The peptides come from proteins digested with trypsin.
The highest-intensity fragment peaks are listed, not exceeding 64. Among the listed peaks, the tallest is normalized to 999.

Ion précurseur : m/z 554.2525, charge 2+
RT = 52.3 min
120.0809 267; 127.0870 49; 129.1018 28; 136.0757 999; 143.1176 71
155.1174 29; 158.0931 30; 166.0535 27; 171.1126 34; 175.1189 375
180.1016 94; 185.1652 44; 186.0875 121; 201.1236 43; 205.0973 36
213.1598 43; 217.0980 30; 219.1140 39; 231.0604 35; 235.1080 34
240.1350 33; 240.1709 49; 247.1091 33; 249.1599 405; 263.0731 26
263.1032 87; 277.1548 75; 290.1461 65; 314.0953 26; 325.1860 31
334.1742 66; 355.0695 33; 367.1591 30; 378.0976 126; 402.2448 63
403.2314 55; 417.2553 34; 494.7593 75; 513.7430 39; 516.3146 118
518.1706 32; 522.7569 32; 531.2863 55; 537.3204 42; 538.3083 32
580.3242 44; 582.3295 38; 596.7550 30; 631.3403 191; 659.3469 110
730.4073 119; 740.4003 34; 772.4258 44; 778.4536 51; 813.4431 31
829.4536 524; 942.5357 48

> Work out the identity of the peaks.
y1 at 175.12, y2 at 290.15, y3 at 403.23, y4 at 516.31, y5 at 631.34, y6 at 730.41, b2 at 231.06, b3 at 378.10, y1-NH3 at 158.09, y7-CH4SO at 813.44

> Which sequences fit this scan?
- DDM[+15.9949]VDLIDR: firm

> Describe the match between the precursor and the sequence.
The calculated m/z is 554.2530, so the error is -0.9 ppm.

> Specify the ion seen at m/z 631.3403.
m/z 631.3403 is labelled y5, which refers to the last 5 residues (DLIDR), charge 1+.

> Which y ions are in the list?
y1, y2, y3, y4, y5 and y6.

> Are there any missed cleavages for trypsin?
None.